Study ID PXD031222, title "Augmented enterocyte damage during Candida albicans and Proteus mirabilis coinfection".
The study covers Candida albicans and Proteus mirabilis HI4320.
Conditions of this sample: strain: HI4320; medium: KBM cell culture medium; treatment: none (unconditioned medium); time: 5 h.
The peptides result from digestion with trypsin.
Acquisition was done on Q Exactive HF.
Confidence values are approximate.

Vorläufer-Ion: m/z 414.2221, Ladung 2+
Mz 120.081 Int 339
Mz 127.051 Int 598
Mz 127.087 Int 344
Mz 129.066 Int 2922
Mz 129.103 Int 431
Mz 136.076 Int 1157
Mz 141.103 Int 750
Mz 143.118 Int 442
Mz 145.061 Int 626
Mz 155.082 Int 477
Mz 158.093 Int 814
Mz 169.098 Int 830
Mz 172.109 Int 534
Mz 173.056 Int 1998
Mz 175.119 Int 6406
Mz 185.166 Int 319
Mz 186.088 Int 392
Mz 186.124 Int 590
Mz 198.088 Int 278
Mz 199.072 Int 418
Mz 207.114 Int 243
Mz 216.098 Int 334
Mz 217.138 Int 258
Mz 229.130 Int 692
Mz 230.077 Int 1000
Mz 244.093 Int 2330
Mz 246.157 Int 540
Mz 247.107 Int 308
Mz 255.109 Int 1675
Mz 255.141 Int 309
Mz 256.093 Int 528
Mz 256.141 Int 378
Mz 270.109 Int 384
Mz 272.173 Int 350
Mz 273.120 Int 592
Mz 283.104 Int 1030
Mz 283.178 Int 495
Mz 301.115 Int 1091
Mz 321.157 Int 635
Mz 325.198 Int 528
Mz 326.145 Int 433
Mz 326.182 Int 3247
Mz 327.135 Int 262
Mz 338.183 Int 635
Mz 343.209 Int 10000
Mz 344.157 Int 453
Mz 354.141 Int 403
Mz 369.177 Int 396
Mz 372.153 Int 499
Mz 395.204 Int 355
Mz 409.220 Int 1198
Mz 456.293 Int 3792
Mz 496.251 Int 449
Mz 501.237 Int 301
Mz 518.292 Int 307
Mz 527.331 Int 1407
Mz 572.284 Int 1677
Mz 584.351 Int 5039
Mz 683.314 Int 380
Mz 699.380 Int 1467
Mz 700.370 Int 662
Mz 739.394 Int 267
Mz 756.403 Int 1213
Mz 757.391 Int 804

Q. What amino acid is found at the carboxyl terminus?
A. Arginine, i.e. R.

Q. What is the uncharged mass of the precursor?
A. Result 826.430 Da; calc: (m/z − 1.00728) × 2.

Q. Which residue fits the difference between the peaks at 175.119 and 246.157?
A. Taking the difference yields 71.038, in agreement with alanine (A), residue mass 71.037.

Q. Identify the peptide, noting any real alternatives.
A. AGDGAIPAR (firm)

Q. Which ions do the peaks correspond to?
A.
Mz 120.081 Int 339 none
Mz 127.051 Int 598 none
Mz 127.087 Int 344 none
Mz 129.066 Int 2922 b2
Mz 129.103 Int 431 none
Mz 136.076 Int 1157 none
Mz 141.103 Int 750 PA-CO internal
Mz 143.118 Int 442 none
Mz 145.061 Int 626 GD-CO internal
Mz 155.082 Int 477 none
Mz 158.093 Int 814 y1-NH3
Mz 169.098 Int 830 PA internal
Mz 172.109 Int 534 none
Mz 173.056 Int 1998 GD internal
Mz 175.119 Int 6406 y1
Mz 185.166 Int 319 none
Mz 186.088 Int 392 none
Mz 186.124 Int 590 none
Mz 198.088 Int 278 none
Mz 199.072 Int 418 none
Mz 207.114 Int 243 none
Mz 216.098 Int 334 a3
Mz 217.138 Int 258 none
Mz 229.130 Int 692 y2-NH3
Mz 230.077 Int 1000 GDG internal
Mz 244.093 Int 2330 b3
Mz 246.157 Int 540 y2
Mz 247.107 Int 308 none
Mz 255.109 Int 1675 none
Mz 255.141 Int 309 none
Mz 256.093 Int 528 none
Mz 256.141 Int 378 none
Mz 270.109 Int 384 none
Mz 272.173 Int 350 none
Mz 273.120 Int 592 a4
Mz 283.104 Int 1030 b4-H2O
Mz 283.178 Int 495 none
Mz 301.115 Int 1091 b4
Mz 321.157 Int 635 none
Mz 325.198 Int 528 y3-H2O
Mz 326.145 Int 433 none
Mz 326.182 Int 3247 y3-NH3
Mz 327.135 Int 262 none
Mz 338.183 Int 635 none
Mz 343.209 Int 10000 y3
Mz 344.157 Int 453 a5
Mz 354.141 Int 403 b5-H2O
Mz 369.177 Int 396 none
Mz 372.153 Int 499 b5
Mz 395.204 Int 355 none
Mz 409.220 Int 1198 none
Mz 456.293 Int 3792 y4
Mz 496.251 Int 449 none
Mz 501.237 Int 301 none
Mz 518.292 Int 307 none
Mz 527.331 Int 1407 y5
Mz 572.284 Int 1677 none
Mz 584.351 Int 5039 y6
Mz 683.314 Int 380 none
Mz 699.380 Int 1467 y7
Mz 700.370 Int 662 none
Mz 739.394 Int 267 none
Mz 756.403 Int 1213 y8
Mz 757.391 Int 804 none

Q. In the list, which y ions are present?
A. y1, y2, y3, y4, y5, y6, y7 and y8.

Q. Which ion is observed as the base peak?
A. Ion: y3. m/z: 343.209. Corresponds to the last 3 residues (PAR), charge 1+.